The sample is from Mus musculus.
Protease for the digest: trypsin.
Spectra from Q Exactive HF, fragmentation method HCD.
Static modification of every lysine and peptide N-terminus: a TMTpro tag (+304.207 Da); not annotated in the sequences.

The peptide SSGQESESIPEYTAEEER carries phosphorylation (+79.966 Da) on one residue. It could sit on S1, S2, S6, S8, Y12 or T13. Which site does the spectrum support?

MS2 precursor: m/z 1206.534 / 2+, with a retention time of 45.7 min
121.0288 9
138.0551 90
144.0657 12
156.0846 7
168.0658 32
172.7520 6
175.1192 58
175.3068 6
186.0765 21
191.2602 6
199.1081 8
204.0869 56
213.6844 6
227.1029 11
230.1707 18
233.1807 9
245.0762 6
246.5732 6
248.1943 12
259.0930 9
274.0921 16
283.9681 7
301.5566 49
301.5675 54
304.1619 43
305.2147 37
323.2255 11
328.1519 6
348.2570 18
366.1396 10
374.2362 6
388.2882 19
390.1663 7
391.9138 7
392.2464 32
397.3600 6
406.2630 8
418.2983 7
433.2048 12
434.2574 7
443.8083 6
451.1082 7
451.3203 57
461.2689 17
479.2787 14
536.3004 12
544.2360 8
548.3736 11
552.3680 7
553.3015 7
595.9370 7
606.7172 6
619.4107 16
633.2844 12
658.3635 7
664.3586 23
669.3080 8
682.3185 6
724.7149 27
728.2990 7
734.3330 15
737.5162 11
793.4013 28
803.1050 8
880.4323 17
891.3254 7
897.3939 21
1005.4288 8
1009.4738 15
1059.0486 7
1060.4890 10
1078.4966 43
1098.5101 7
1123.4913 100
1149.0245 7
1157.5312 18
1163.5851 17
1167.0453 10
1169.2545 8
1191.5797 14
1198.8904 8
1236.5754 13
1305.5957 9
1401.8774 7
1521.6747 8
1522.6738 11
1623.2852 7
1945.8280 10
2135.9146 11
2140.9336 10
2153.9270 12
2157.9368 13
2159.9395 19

The site is S8, that is, SSGQESES[+79.9663]IPEYTAEEER. For b6 at 880.4323 and b7 at 1009.4738, S8 gives a match and placement on S6 gives none. Modification at S8 explains y7 at 897.3939, y9 at 1123.4913 and y10 at 1236.5754; modification at Y12 does not. Fits S8, not T13: y6 at 734.3330, y7 at 897.3939 and y9 at 1123.4913.

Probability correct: 0.90
Explained peaks: 175.12 is y1; 304.16 is y2; 305.21 is whole tag; 390.17 is internal-PEY; 392.25 is b1; 433.20 is y3; 461.27 is b2-H2O; 479.28 is b2; 536.30 is b3; 544.24 is y4-H2O; 633.28 is y5; 664.36 is b4; 734.33 is y6; 793.40 is b5; 880.43 is b6; 897.39 is y7; 1009.47 is b7; 1078.50 is b8-H3PO4; 1123.49 is y9; 1157.53 is parent-H3PO4(2+); 1191.58 is b9-H3PO4; 1236.58 is y10; 1305.60 is y11-H3PO4; 1521.67 is y13-H3PO4; 1522.67 is y13-H3PO4 isotope